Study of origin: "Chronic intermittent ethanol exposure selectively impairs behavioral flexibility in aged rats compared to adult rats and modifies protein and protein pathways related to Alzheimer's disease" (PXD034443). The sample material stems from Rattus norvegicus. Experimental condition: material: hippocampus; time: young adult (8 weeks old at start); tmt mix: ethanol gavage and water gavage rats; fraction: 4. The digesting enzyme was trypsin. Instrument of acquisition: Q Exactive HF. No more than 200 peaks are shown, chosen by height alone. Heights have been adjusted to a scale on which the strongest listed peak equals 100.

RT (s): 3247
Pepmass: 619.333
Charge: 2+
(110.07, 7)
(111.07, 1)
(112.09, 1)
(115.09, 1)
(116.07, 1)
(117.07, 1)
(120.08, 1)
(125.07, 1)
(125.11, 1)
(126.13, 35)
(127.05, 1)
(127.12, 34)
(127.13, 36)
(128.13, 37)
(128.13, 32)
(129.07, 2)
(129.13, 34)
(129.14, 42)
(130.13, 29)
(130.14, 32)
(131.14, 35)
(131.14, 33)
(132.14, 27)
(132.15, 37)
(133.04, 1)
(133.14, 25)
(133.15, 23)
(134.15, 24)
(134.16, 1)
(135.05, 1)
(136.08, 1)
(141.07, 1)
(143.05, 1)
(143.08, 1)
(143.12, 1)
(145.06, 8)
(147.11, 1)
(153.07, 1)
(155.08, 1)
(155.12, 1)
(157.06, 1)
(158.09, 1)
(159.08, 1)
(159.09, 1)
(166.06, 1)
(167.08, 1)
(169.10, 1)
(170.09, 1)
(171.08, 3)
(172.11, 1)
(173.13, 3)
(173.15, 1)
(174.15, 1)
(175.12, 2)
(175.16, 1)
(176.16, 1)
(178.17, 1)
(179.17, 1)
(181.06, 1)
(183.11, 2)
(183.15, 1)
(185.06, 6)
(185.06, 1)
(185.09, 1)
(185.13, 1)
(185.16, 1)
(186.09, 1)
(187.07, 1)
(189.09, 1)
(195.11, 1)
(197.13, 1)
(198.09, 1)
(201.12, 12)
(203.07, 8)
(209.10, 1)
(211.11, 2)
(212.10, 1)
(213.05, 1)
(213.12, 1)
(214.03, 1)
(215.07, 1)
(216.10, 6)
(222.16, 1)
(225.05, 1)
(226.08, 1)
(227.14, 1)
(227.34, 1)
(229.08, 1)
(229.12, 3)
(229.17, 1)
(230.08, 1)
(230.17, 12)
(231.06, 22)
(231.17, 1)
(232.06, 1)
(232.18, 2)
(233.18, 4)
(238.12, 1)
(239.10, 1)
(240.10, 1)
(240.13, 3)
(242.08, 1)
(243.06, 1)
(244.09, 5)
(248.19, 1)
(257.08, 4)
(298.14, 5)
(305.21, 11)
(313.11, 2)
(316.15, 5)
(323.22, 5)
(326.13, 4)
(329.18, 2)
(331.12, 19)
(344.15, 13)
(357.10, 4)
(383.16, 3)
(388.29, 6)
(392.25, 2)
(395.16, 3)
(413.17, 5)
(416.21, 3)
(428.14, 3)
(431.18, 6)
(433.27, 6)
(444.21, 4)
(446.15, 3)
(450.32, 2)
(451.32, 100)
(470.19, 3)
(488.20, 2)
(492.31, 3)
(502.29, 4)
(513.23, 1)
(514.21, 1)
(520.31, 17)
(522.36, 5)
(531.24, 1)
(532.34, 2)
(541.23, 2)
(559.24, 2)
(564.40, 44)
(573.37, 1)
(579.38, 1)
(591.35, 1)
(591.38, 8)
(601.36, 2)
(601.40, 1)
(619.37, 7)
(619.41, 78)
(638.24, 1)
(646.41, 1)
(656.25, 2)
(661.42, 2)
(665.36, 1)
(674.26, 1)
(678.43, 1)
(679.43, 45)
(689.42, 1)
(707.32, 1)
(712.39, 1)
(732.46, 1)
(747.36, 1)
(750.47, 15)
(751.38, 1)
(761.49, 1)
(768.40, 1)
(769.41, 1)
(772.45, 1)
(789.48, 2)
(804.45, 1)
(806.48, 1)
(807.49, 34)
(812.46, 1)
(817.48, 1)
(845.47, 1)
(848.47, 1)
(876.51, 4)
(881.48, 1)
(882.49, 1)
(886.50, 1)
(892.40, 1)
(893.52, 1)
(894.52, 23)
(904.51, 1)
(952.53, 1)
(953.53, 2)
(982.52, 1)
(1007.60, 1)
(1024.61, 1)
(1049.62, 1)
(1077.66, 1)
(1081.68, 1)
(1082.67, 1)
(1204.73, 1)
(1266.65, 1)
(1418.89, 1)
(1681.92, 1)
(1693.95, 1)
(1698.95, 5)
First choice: DDLSGADIK(tmtpro), 99%
Calculated monoisotopic mass: 1236.6522 Da
Bond coverage: 7 of 8
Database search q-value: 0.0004
Residues the ladder does not order: none
Ion assignments: 451.32 y1; 564.40 y2; 679.43 y3; 750.47 y4; 807.49 y5; 894.52 y6; 1007.60 y7; 231.06 b2; 344.15 b3; 431.18 b4; 488.20 b5; 559.24 b6; 674.26 b7; 661.42 y3-H2O; 732.46 y4-H2O; 789.48 y5-H2O; 876.51 y6-H2O; 213.05 b2-H2O; 326.13 b3-H2O; 413.17 b4-H2O; 470.19 b5-H2O; 541.23 b6-H2O; 656.25 b7-H2O; 203.07 a2; 316.15 a3; 531.24 a6; 117.07 SG-CO internal; 127.05 SG-H2O internal; 129.07 GA internal; 145.06 SG internal; 159.08 AD-CO internal; 173.13 LS-CO internal; 183.11 LS-H2O internal; 187.07 AD internal; 198.09 SGA-H2O internal; 201.12 LS internal; 216.10 SGA internal; 229.12 DL internal; 244.09 GAD internal; 329.18 LSGA internal; 331.12 SGAD internal; 305.21 whole tag; 126.13 reporter ion; 127.12 reporter ion; 127.13 reporter ion; 128.13 reporter ion; 128.13 reporter ion; 129.13 reporter ion; 129.14 reporter ion; 130.13 reporter ion; 130.14 reporter ion; 131.14 reporter ion; 131.14 reporter ion; 132.14 reporter ion; 132.15 reporter ion; 133.14 reporter ion; 133.15 reporter ion; 134.15 reporter ion; 134.16 reporter ion; 232.06 b2 isotope